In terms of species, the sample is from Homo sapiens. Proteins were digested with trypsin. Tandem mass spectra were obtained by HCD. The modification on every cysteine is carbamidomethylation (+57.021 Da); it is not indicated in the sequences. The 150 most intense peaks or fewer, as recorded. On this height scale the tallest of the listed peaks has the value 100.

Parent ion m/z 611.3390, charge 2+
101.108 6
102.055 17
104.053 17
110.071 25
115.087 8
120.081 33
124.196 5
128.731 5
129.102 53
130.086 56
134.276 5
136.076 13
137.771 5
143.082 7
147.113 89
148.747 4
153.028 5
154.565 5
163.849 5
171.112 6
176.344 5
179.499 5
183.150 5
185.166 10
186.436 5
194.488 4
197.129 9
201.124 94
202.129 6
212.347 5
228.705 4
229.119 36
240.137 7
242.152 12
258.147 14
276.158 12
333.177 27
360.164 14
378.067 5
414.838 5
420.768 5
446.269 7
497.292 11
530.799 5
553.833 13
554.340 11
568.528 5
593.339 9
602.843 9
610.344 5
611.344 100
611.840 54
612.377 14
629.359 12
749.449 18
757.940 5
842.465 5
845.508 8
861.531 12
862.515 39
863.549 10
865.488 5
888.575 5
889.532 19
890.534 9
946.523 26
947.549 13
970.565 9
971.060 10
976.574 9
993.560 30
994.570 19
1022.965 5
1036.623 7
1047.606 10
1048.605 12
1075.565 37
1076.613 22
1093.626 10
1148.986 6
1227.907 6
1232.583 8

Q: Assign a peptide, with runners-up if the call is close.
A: DLMLRFLGEK
Posterior probability: 99%

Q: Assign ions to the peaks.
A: imm(K) 101.108, imm(E) 102.055, imm(M) 104.053, imm(F) 120.081, y1-H2O 129.102, y1-NH3 130.086, y1 147.113, internal-LG 171.112, a2 201.124, a2 isotope 202.129, b2 229.119, y2-H2O 258.147, y2 276.158, y3 333.177, b3 360.164, y4 446.269, y8++ 497.292, y9++ 553.833, y5 593.339, p++ 611.344, p++ isotope 611.840, b5 629.359, y6 749.449, y7-NH3 845.508, y7 862.515, b8 946.523, y8 993.560, y8 isotope 994.570, b9 1075.565